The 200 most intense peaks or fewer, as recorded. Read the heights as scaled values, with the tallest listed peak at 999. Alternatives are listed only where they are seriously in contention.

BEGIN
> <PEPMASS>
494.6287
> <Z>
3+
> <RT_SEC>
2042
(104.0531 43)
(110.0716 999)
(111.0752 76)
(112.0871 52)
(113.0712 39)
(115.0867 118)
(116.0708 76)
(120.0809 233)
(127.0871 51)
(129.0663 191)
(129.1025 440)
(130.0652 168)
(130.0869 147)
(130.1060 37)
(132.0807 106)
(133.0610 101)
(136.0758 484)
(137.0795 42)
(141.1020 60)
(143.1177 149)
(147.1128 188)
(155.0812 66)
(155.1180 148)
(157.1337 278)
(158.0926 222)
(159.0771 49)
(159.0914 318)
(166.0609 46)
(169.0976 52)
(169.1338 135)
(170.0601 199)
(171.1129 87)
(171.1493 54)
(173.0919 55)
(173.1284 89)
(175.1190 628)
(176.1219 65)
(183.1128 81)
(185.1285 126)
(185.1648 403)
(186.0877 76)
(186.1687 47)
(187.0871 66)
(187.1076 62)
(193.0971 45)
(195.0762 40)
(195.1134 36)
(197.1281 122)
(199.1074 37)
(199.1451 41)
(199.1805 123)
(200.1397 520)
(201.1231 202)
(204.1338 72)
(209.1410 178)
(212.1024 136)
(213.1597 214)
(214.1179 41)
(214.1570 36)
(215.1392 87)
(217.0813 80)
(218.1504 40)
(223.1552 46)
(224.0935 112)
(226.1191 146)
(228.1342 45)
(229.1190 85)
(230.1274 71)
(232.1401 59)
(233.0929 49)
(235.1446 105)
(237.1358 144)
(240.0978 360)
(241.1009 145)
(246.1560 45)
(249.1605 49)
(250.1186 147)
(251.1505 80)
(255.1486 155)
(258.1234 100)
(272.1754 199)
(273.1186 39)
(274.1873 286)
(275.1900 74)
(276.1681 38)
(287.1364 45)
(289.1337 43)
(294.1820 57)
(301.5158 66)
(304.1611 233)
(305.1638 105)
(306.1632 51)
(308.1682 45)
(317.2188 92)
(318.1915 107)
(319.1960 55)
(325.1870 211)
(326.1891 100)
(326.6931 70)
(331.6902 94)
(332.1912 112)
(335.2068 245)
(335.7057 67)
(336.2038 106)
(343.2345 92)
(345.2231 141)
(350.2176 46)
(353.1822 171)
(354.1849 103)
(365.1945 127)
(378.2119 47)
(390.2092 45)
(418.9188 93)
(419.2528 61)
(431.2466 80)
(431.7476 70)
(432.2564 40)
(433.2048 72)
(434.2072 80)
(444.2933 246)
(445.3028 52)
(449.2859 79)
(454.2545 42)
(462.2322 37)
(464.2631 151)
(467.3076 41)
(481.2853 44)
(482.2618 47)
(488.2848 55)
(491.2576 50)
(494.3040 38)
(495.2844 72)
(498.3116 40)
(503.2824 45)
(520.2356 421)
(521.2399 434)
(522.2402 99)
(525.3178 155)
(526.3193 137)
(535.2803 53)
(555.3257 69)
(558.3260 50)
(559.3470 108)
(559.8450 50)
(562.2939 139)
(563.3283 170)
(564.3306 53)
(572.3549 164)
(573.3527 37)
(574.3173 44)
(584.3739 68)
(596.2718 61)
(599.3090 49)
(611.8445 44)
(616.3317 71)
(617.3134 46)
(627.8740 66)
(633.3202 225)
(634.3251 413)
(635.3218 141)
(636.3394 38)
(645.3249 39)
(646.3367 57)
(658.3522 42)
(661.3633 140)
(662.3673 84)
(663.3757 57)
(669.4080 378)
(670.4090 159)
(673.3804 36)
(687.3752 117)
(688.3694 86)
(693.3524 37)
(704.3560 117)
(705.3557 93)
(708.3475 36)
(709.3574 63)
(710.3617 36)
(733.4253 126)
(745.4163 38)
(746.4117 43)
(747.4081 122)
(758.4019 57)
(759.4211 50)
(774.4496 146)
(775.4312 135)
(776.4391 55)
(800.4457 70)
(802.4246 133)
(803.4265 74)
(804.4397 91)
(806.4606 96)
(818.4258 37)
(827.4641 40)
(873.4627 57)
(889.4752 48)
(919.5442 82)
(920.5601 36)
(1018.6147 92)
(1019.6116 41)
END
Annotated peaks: imm. H 110.0716, imm. H iso1 111.0752, imm. R-NH3 112.0871, y1-NH3 158.0926, y1 175.1190, y1 iso1 176.1219, a2 200.1397, b2 228.1342, y2 246.1560, internal PQV 325.1870, internal PQV iso1 326.1891, y6^2 335.2068, y6^2 iso1 335.7057, internal HVV 336.2038, y3 345.2231, internal IHV 350.2176, b3 365.1945, y11^3 418.9188, y11^3 iso1 419.2528, y4 444.2933, internal IHVV 449.2859, b4 464.2631, y5-NH3 555.3257, y10^2 559.3470, y10^2 iso1 559.8450, b5 563.3283, b5 iso1 564.3306, y5 572.3549, y11^2 627.8740, y6 669.4080, y6 iso1 670.4090, y7 806.4606, y8 919.5442, y9 1018.6147, y9 iso1 1019.6116
Peptide: [Carbamidomethyl]-GIHVVIHPQVVAR
Reliability: moderate, 65%
Also possible: GIH[Carbamidomethyl]VVIHPQVVAR [very low, 5%]
The doubt is over which residue is modified.
Precursor neutral mass: 1480.864 Da

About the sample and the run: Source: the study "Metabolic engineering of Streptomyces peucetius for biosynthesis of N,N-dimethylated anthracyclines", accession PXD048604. The origin of the sample is Streptomyces peucetius subsp. caesius. Protease used: trypsin. Acquisition: HCD on Q Exactive HF.